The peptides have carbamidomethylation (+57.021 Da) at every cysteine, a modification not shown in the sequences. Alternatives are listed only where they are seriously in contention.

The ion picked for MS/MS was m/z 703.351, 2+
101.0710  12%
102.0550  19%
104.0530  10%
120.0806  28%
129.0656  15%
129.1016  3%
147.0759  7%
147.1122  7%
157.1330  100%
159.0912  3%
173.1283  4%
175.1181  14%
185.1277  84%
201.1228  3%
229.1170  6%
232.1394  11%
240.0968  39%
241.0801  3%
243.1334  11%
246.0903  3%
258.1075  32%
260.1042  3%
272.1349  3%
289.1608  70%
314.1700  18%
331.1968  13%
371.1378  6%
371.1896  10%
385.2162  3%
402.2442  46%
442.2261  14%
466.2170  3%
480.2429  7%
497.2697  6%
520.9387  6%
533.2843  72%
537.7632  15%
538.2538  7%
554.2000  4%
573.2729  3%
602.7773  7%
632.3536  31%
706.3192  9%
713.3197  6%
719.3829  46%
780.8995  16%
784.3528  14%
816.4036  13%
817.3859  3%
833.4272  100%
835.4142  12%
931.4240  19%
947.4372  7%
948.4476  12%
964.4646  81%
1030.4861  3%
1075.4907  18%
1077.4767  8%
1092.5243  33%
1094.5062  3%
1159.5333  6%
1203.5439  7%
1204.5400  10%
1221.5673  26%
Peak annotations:
- y1, 175.1181
- y2, 232.1394
- y3, 289.1608
- y4, 402.2442
- y5, 533.2843
- y6, 632.3536
- y7, 719.3829
- y8, 833.4272
- y9, 964.4646
- y10, 1092.5243
- y11, 1221.5673
- b2, 185.1277
- b3, 314.1700
- b4, 442.2261
- b5, 573.2729
- y3-NH3, 272.1349
- y4-NH3, 385.2162
- y8-NH3, 816.4036
- y9-NH3, 947.4372
- y10-NH3, 1075.4907
- y10-H2O^2, 537.7632
- y10-NH3^2, 538.2538
- y11-NH3, 1204.5400
- y11-NH3^2, 602.7773
- a2, 157.1330
- internal EQ-H2O, 240.0968
- internal LE, 243.1334
- internal MN, 246.0903
- internal EQ, 258.1075
- internal QM, 260.1042
- internal LEQ, 371.1896
- Imm-Q, 101.0710
- Imm-E, 102.0550
- Imm-M, 104.0530
First choice: ALEQMNSVMLGGR [high]
Modified residues: none
Theoretical neutral mass: 1404.6854 Da
From protein: Poly(U)-binding-splicing factor PUF60 (PUF60, Q9UHX1)
Species: Homo sapiens
Neutral mass: 1404.687 Da

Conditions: The sample under study is from Homo sapiens. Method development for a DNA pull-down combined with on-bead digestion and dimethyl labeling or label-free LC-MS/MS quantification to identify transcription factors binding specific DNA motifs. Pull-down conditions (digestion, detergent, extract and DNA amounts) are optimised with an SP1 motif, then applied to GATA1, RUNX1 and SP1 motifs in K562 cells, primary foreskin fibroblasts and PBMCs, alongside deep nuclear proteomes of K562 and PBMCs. Recorded for this sample: strain: K562; treatment: none (nuclear proteome); extract: nuclear extract, FASP digest; method: label-free, UPS2 spike-in. Method used for fragmentation: HCD.